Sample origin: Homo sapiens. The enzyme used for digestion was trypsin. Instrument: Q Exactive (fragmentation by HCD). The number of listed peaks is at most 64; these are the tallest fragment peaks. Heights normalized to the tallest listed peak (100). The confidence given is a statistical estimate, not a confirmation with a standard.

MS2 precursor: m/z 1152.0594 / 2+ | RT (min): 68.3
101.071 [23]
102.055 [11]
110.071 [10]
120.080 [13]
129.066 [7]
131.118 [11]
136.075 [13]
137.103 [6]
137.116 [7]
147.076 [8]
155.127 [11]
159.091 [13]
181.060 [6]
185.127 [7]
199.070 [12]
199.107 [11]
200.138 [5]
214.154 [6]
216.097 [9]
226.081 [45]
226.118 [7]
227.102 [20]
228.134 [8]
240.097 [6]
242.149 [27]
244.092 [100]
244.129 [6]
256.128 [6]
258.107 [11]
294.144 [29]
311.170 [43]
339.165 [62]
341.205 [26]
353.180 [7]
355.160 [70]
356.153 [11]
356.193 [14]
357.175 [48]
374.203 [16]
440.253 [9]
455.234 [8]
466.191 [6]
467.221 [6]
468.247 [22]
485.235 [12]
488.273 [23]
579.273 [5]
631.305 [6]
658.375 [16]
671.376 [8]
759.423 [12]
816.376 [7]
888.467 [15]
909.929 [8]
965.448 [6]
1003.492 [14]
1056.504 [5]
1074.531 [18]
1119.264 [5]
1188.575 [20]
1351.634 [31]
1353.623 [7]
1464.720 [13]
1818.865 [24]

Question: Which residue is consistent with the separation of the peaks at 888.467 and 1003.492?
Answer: Taking the difference yields 115.025, in agreement with aspartate (D), residue mass 115.027.

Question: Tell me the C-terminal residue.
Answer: Lysine, i.e. K.

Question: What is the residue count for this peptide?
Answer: Residues: 19.

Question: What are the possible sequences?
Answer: ENLQPEQIYNADETGLFWK(+8) (99%)

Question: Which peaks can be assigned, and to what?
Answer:
- 101.071: immonium Q
- 102.055: a1
- 120.080: immonium F
- 136.075: immonium Y
- 137.116: y1-H2O
- 155.127: y1
- 159.091: immonium W
- 199.107: int(PE-CO)
- 200.138: int(NL-CO)
- 214.154: int(LQ-CO)
- 216.097: a2
- 226.081: b2-H2O
- 226.118: int(QP)
- 227.102: int(PE)
- 228.134: int(NL)
- 240.097: int(EQ-H2O)
- 242.149: int(LQ)
- 244.092: b2
- 258.107: int(EQ)
- 339.165: b3-H2O
- 341.205: y2
- 355.160: int(QPE)
- 356.193: int(NLQ)
- 357.175: b3
- 467.221: b4-H2O
- 468.247: int(LQPE)
- 485.235: b4
- 488.273: y3
- 631.305: int(PEQIY)
- 658.375: y5
- 759.423: y6
- 888.467: y7
- 965.448: y16-NH3++
- 1003.492: y8
- 1074.531: y9
- 1188.575: y10
- 1351.634: y11
- 1464.720: y12
- 1818.865: y15

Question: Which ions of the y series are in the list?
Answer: y1, y2, y3, y5, y6, y7, y8, y9, y10, y11, y12 and y15.